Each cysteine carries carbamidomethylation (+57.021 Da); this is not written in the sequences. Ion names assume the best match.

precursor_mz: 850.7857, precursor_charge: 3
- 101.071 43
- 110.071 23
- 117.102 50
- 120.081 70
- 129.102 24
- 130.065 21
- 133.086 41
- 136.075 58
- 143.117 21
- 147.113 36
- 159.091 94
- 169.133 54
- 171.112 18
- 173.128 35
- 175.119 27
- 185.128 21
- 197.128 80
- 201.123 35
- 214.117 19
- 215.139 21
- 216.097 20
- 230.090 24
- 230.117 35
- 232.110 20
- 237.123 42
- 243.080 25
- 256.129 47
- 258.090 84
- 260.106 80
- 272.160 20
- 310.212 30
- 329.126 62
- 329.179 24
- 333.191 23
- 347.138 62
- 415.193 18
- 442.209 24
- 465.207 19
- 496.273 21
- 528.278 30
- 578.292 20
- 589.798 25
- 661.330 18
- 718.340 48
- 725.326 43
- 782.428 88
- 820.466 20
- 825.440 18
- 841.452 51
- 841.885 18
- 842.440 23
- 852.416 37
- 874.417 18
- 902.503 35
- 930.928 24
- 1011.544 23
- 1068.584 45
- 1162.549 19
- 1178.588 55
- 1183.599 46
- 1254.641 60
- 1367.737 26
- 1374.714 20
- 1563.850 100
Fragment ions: 147.113 y1, 841.452 y8, 1068.584 y11, 1254.641 y13, 1563.850 y16, 782.428 y16(2+), 260.106 b2, 347.138 b3, 1367.737 b14, 129.102 y1-18, 329.126 b3-18, 442.209 b4-18, 232.110 a2, 272.160 internal SIA, 310.212 internal IPV, 496.273 internal PVIAD, 101.071 Q immonium, 110.071 H immonium
Hits:
1) VCSIAAQSGIPVIADGGISNSGHIVK	0.90
Modifications: only the fixed ones | Molecular formula: C109H184N32O36S | Monoisotopic mass: 2549.3272 Da | Mass error: +3.2 ppm | Backbone bonds with an ion: 8 of 25 | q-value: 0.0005 | Precursor neutral mass: 2549.335 Da | Order not shown by the fragments: V1-C2, I4-I10, P11-I13, G16-I18, S19-V25

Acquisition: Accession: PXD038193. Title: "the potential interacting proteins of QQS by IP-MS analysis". Material from Arabidopsis thaliana was analysed. Conditions of this sample: material: anthers; time: flower stage 12-15; genotype: wild type; extract: anti-FLAG immunoprecipitation. The protein sample was treated with trypsin for digestion. Mass spectrometer: LTQ. Fragmentation method: HCD.